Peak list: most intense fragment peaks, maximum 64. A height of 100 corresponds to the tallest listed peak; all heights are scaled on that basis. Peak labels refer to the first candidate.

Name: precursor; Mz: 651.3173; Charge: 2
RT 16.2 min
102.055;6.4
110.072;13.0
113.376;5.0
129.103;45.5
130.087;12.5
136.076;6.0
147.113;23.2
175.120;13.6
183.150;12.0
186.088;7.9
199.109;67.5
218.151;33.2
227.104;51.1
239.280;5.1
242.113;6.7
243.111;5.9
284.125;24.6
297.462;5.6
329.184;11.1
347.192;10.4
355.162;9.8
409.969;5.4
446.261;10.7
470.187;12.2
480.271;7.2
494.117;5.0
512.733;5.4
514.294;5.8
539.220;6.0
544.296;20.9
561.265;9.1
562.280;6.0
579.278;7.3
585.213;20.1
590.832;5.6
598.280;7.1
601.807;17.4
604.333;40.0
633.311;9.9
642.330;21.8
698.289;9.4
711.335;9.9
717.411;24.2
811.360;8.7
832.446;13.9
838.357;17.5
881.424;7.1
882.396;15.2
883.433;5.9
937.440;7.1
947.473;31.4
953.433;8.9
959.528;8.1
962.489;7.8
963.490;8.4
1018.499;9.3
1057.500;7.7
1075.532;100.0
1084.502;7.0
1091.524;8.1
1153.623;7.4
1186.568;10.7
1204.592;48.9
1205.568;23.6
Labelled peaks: 102.055 Imm-E; 129.103 y1-H2O; 130.087 y1-NH3; 147.113 y1; 199.109 a2; 218.151 y2; 227.104 b2; 284.125 b3; 329.184 y3-H2O; 347.192 y3; 355.162 b4; 446.261 y4; 470.187 b5; 585.213 b6; 604.333 y6; 717.411 y7; 832.446 y8; 838.357 b9-H2O; 937.440 b10-H2O; 947.473 y9; 1018.499 y10; 1075.532 y11; 1186.568 y12-H2O; 1204.592 y12
Leading candidate: PEGADDIGTVEAK
Reliability: 99%
Modifications: none; Mass error: +4.1 ppm; Bonds covered: 11 of 12; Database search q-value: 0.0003; Protein match: Pre-heme d1 synthase (ahbC, A0A4V0YR99); Protein positions: 64-76; Observed mass: 1300.620 Da

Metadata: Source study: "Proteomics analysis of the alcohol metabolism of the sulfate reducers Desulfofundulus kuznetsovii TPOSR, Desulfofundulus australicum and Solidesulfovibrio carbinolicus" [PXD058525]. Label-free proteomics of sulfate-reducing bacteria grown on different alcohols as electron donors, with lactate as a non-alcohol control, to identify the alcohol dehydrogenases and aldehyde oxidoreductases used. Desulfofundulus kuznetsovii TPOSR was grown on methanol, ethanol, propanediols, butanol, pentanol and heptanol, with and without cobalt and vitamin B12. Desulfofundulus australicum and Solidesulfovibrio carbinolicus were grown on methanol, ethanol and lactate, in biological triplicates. Proteins were cut into peptides with trypsin. Instrument = Orbitrap Exploris 480; fragmentation = HCD.